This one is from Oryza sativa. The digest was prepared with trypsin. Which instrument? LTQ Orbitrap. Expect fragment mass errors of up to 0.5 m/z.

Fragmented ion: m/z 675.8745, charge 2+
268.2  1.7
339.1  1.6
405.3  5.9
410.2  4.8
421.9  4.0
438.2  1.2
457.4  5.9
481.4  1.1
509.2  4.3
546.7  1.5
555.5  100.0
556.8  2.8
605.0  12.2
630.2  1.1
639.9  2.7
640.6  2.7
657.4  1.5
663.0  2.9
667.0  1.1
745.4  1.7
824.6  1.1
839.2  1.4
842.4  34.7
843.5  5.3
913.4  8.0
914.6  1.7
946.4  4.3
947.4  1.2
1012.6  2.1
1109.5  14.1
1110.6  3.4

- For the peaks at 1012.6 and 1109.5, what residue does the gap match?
  It works out to 96.9, which fits proline (P) (residue mass 97.1).

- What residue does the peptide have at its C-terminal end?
  Arginine, symbol R.

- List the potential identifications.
  AAVPVAPPKDTER (confidence 99%)

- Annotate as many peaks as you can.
  405.3 y3; 410.2 a5; 421.9 y7^2; 457.4 y8^2; 509.2 b6; 555.5 y10^2; 605.0 y11^2; 640.6 y12^2; 842.4 y7; 843.5 y7+i; 913.4 y8; 914.6 y8+i; 946.4 b10; 947.4 b10+i; 1012.6 y9; 1109.5 y10; 1110.6 y10+i

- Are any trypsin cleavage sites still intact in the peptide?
  Missed cleavages: 1; C-terminal to K9.

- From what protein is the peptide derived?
  Os01g0179300 protein (Os01g0179300, A0A0P0UYV5), residues 167 to 179 (shared; other genes: 1).

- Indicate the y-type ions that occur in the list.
  y3, y7, y8, y9, y10, y11 and y12.